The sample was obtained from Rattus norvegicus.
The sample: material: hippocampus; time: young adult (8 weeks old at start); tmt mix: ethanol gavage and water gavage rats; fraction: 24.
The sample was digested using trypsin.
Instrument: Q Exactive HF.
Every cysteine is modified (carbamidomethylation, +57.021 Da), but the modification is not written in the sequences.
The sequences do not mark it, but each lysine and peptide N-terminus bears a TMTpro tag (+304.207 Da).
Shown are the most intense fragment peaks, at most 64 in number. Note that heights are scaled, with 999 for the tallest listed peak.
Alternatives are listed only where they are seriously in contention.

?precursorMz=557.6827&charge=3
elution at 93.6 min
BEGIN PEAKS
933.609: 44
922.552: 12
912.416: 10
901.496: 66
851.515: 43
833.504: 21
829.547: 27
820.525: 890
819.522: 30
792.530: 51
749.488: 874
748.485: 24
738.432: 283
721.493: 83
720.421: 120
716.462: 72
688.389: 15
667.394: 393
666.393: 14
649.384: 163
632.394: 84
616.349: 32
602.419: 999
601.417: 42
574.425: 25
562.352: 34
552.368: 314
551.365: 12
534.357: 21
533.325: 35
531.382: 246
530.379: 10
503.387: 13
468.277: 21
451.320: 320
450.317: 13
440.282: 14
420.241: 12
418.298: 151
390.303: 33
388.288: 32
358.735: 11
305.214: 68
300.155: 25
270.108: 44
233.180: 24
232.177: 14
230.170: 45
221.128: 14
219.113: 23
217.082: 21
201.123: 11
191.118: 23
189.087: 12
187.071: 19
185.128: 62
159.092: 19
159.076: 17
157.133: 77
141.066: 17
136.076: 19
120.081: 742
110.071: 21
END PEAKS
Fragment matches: y1 451.320 | y2 552.368 | y3 667.394 | y4 738.432 | y5 851.515 | y6 922.552 | b1 418.298 | b2 531.382 | b3 602.419 | b4 749.488 | b5 820.525 | b6 933.609 | y2-H2O 534.357 | y3-H2O 649.384 | y4-H2O 720.421 | y5-H2O 833.504 | a1 390.303 | a2 503.387 | a3 574.425 | a4 721.493 | a5 792.530 | internal LA-CO 157.133 | internal AD-CO 159.076 | internal LA 185.128 | internal AD 187.071 | internal DT-CO 189.087 | internal AF-CO 191.118 | internal DT 217.082 | internal AF 219.113 | internal LAD 300.155 | immonium F 120.081 | whole tag 305.214
Hits:
#1 LLAFALADTK (firm, 99%)
Modified residues: only the fixed ones | Calculated mass: 1670.0264 Da | Precursor mass error: -0.1 ppm | Backbone bonds with an ion: 9 of 9 | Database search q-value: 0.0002 | From protein: Anaphase-promoting complex subunit 4 (Anapc4, A0ABK0LM14) | Location: 79-88 | Neutral mass: 1670.026 Da